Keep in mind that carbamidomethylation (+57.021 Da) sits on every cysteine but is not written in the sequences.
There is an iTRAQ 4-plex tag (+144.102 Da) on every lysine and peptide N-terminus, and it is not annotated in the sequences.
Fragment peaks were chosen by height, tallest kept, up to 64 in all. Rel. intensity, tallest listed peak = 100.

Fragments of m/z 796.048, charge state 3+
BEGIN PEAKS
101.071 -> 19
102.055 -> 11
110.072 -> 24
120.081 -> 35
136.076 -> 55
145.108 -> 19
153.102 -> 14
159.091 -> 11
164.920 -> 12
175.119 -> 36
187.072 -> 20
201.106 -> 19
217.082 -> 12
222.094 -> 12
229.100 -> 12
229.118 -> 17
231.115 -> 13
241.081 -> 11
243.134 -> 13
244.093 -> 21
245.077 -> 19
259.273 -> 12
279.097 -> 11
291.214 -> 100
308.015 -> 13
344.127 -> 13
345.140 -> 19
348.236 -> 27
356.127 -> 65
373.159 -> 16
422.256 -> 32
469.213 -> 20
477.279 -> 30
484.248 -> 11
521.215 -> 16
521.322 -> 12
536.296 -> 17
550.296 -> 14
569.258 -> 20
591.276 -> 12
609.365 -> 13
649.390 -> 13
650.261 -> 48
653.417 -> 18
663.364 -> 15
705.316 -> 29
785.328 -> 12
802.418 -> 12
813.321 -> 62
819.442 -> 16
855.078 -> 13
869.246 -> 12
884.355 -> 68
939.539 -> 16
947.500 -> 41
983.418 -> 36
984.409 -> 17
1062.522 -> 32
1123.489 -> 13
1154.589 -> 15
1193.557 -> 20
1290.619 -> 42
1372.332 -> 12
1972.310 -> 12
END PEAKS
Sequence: DCTEYAVLPMDGATLAEVMR
Posterior probability: 0.99
Formula: C98[13C]3H164N25[15N]O34S3; Explained intensity: 40%; Observed mass: 2385.122 Da; Order not shown by the fragments: D1-T3, G12-A13, T14-M19
Annotation:
Imm-E 102.06
Imm-Y 136.08
tag ion 145.11
y1 175.12
DGA internal 244.09
PMD internal 344.13
DGAT internal 345.14
b3 521.22
b4 650.26
a5 785.33
y7-NH3 802.42
b5 813.32
y7 819.44
b6 884.36
y9 947.50
b7 983.42
y10 1062.52
b9 1193.56
y12 1290.62

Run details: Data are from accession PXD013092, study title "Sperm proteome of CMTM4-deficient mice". This sample is of Mus musculus origin. Sample details: material: sperm; itraq mix: Cmtm4 knockout and wild type. Digestion of the proteins employed trypsin. For these measurements the instrument was Q Exactive.